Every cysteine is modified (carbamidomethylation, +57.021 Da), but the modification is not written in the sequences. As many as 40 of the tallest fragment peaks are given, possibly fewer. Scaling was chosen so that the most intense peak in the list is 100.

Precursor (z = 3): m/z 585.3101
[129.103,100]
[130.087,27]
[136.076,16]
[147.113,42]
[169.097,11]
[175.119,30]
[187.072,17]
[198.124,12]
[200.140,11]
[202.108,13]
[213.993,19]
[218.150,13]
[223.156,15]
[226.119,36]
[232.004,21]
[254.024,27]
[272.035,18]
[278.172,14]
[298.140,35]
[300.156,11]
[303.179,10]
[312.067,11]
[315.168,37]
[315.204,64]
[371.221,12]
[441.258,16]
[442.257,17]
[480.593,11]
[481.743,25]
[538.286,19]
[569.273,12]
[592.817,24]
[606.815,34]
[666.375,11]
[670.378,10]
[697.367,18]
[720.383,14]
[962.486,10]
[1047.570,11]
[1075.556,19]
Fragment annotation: {"298.140": "y3-NH3", "315.168": "y3", "481.743": "b9^2", "538.286": "b10^2", "606.815": "b11^2", "697.367": "b7", "720.383": "b13^2", "962.486": "b9", "1047.570": "a10", "1075.556": "b10"}
Matches:
- RTPGVGEHQLHINPQA | probable, 85%
Modified residues: none
Molecular formula: C75H120N26O23
Error: +3.7 ppm
Matched intensity: 25%
Bonds covered: 5 of 15
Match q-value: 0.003
Precursor neutral mass: 1752.908 Da
Termini: one end was not made by the enzyme

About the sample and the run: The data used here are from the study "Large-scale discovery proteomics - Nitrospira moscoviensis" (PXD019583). Sample from Nitrospira moscoviensis. Conditions of this sample: strain: M-1; genome: NZ_CP011801.1; material: cells; medium: NOB mineral salts medium with nitrite; setting: membrane bioreactor, steady state; extract: membrane protein fraction (DDM solubilised). The sample was digested using trypsin. Spectra were acquired on Q Exactive.